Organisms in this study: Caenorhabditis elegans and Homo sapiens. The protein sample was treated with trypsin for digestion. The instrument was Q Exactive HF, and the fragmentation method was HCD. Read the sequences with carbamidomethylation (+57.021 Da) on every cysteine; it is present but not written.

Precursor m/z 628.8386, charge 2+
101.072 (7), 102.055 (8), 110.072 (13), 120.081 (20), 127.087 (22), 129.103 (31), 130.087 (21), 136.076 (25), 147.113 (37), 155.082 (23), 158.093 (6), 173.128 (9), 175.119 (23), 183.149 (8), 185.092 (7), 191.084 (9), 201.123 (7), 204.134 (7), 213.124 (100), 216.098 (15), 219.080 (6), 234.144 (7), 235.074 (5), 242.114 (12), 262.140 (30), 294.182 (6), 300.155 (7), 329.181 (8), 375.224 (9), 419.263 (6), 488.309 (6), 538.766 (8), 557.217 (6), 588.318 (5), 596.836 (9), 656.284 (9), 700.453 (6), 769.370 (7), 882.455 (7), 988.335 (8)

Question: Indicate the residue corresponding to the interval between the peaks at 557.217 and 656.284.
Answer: The match is valine (V): gap 99.067, residue mass 99.068.

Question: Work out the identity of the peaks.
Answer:
- y1+, 147.113
- y2+, 262.140
- y3+, 375.224
- y4+, 488.309
- y6+, 700.453
- y7++, 419.263
- b2+, 219.080
- b5+, 557.217
- b6+, 656.284
- b7+, 769.370
- b8+, 882.455
- y1-H2O+, 129.103
- y1-NH3+, 130.087
- b2-CH4SO+, 155.082
- a2+, 191.084
- precursor-CH4SO++, 596.836
- immonium H, 110.072

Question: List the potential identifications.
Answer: M[Oxidation]ANSHVILIDK
Est. probability: 99%
Runners-up: none

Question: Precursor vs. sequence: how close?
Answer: theoretical_mz=628.8370; error=+2.5 ppm.